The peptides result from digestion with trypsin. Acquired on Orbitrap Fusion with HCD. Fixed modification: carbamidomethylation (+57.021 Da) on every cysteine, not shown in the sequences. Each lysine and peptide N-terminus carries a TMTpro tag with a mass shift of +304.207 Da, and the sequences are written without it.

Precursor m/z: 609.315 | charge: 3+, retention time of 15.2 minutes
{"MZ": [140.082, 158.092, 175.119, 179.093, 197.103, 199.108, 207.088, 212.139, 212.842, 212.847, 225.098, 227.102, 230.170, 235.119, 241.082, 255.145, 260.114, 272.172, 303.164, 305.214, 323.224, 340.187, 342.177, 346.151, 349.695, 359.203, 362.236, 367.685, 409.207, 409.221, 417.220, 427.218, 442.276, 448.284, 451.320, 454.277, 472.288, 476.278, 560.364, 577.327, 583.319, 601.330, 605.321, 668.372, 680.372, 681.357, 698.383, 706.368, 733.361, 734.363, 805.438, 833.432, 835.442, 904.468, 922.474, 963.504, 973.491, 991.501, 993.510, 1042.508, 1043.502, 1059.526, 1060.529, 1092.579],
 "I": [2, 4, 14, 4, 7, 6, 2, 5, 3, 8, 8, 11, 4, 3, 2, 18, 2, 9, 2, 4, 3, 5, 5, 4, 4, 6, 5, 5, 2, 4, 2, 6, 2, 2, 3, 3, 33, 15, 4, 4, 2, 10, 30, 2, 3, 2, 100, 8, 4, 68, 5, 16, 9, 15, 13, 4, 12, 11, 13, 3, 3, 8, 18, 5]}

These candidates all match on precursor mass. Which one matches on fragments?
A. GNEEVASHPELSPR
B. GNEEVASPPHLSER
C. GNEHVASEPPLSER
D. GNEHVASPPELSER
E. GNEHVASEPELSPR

A, sequence GNEEVASHPELSPR. Count of matched b and y ions: 18 for A, 12 for B, 7 for C, 4 for D and 11 for E.

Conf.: 0.99
Peak assignments:
158.09	y1-NH3
175.12	y1
197.10	internal SH-CO
199.11	internal PE-CO
207.09	internal SH-H2O
225.10	internal SH
227.10	internal PE
235.12	internal HP
255.15	y2-NH3
272.17	y2
305.21	cleaved tag
340.19	internal PEL
342.18	y3-NH3
349.70	y6++
359.20	y3
362.24	b1
409.22	y7-H2O++
427.22	internal PELS
448.28	a2
454.28	y4-H2O
472.29	y4
476.28	b2
577.33	a3
583.32	y5-H2O
601.33	y5
605.32	b3
680.37	y6-H2O
681.36	y6-NH3
698.38	y6
706.37	a4
734.36	b4
805.44	a5
833.43	b5
835.44	y7
904.47	b6
922.47	y8
963.50	a7
973.49	b7-H2O
991.50	b7
993.51	y9
1092.58	y10